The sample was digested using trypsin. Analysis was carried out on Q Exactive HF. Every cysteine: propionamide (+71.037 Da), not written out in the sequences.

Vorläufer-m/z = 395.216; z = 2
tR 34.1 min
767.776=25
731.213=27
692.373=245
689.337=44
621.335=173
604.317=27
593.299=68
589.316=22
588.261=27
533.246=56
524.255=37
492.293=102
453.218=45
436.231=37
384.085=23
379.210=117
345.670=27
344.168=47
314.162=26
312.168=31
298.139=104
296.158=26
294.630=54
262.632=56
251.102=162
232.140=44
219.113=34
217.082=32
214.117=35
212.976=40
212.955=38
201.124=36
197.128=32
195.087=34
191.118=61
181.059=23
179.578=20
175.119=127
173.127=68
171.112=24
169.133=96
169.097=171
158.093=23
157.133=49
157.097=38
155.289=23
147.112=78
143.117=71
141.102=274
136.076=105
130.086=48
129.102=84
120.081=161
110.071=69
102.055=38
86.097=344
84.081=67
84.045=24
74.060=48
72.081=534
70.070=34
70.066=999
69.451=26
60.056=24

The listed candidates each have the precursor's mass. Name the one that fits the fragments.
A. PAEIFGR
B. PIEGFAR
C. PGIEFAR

A. The number of matched b and y ions is 8 for A, 2 for B and 2 for C.

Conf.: 99%
Peak annotations:
70.066: immonium P
84.045: immonium E-H2O
86.097: immonium L/I
102.055: immonium E
120.081: immonium F
141.102: a2
158.093: y1-NH3
169.097: b2
175.119: y1
232.140: y2
298.139: b3
379.210: y3
492.293: y4
621.335: y5
692.373: y6